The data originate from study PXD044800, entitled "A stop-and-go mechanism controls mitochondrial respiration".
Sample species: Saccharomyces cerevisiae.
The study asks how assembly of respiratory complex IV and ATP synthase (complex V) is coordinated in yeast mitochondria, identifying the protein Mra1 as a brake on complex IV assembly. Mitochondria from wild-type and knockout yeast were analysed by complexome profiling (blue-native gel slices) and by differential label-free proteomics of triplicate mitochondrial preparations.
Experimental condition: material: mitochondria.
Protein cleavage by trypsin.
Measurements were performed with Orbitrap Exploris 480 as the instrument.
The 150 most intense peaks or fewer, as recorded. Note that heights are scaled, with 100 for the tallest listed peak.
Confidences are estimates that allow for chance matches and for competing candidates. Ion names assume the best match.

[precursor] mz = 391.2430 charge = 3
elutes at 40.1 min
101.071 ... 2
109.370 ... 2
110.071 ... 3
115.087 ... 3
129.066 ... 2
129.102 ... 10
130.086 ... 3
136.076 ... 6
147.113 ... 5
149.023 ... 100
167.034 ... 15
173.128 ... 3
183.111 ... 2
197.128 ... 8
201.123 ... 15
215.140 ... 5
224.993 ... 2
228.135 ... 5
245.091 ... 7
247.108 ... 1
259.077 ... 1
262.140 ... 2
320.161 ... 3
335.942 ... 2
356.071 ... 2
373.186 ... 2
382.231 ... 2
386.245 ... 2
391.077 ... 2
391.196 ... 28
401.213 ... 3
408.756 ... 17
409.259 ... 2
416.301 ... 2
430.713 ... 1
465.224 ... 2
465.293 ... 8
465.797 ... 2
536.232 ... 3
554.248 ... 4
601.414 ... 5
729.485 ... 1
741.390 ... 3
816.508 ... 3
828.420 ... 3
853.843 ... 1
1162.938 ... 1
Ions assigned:
- 147.113: y1 +K
- 416.301: y3 +IR
- 601.414: y4 +K(cam)
- 816.508: y6 +SQ
- 408.756: y6 2+
- 465.293: y7 2+ +I
- 129.102: y1-H2O
- 130.086: y1-NH3
- 215.140: a2
- 101.071: immonium Q
- 409.259: y6 2+ 13C
- 465.797: y7 2+ 13C
Assignment: EIISQK(cam)IRK [fairly confident]
PTMs: carbamidomethylation on K6; Mass error: -1.1 ppm; Bonds covered: 5 of 8; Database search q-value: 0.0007; Protein match: Prohibitin-1 (PHB1, P40961); Protein positions: 146-154; Taxon: Saccharomyces cerevisiae; Precursor neutral mass: 1170.707 Da; Residues whose order the peaks leave open: E1-I2, S4-Q5, I7-R8